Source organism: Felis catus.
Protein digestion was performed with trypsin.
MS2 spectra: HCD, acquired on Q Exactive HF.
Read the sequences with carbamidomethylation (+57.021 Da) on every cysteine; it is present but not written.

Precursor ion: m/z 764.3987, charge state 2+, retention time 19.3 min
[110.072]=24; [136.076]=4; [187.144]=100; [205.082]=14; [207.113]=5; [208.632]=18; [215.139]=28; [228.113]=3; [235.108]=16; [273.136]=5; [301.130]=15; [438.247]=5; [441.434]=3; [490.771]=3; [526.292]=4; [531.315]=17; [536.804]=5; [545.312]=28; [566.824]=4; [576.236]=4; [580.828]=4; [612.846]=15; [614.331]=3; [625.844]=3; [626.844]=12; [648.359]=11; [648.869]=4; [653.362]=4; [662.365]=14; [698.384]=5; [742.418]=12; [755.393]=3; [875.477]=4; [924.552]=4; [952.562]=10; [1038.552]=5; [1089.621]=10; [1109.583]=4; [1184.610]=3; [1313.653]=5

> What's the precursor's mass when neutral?
The m/z less the proton mass (1.00728), all multiplied by 2, is 1526.783 Da.

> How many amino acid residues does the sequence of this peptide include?
A total of 14 residues.

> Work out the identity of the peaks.
205.082 (y2) | 576.236 (y5) | 1184.610 (y11) | 1313.653 (y12) | 215.139 (b2) | 614.331 (b6) | 742.418 (b7) | 952.562 (b9) | 1089.621 (b10) | 545.312 (b10++) | 626.844 (b11++) | 662.365 (b12++) | 1109.583 (y10-H2O) | 536.804 (b10-NH3++) | 653.362 (b12-H2O++) | 187.144 (a2) | 755.393 (precursor-H2O++) | 207.113 (int YA-CO) | 235.108 (int YA) | 273.136 (int HY-CO) | 301.130 (int HY) | 110.072 (immonium H) | 136.076 (immonium Y)

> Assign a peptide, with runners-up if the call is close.
TLEGGRKPLHYAAD, probability 99%

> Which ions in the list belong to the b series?
b2, b6, b7, b9, b10, b11 and b12.

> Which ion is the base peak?
m/z 187.144, ion a2, the first 2 residues (TL), charge 1+, minus CO.